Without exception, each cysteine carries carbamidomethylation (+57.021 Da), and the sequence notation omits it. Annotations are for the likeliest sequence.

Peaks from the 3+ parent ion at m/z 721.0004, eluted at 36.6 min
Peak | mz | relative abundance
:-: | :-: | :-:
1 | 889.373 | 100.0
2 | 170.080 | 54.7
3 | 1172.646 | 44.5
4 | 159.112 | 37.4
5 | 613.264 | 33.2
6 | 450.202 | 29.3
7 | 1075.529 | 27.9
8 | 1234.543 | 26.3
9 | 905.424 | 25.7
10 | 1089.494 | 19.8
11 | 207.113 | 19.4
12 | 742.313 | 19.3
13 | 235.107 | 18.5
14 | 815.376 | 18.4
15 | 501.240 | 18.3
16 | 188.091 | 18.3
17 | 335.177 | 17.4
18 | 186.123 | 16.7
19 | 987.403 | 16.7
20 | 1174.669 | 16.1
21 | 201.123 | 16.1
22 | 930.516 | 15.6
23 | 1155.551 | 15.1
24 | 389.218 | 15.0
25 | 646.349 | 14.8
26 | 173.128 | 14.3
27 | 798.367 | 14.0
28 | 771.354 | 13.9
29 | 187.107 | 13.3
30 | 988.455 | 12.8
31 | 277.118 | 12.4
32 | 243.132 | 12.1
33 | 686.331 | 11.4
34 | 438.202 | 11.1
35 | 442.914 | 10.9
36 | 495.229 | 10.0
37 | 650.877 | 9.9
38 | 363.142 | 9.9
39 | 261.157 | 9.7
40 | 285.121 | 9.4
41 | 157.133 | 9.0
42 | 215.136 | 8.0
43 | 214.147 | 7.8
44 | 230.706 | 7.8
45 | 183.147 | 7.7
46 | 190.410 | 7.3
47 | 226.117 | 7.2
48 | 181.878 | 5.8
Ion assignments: 335.177 -> y(3); 450.202 -> y(4); 613.264 -> y(5); 742.313 -> y(6); 889.373 -> y(7); 988.455 -> y(8); 1089.494 -> y(9); 187.107 -> b(2); 501.240 -> b(9)^2; 363.142 -> y(6)-NH3^2; 226.117 -> b(3)-H2O; 1155.551 -> b(11)-H2O; 159.112 -> a(2)
Best match: SVGKWEGQEATVFEYN[+0.9840]GMK
Confidence: secure, 98%
Lower-ranked matches: none close
Modifications: deamidation on N16; Elemental formula: C96H141N23O32S; Calculated mass: 2159.9834 Da; Matched intensity: 37%; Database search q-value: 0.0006; Protein's organism: Pseudoramibacter alactolyticus; Order not shown by the fragments: S1-V2, G3-E9, G17-K19

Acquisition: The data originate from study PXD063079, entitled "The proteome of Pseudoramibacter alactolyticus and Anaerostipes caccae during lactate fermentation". Species listed for the study: Anaerostipes caccae and Pseudoramibacter alactolyticus. Experimental condition: material: cells; time: mid-exponential phase. Protease used: trypsin. Mass spectrometer: Q Exactive. Fragmentation method: HCD.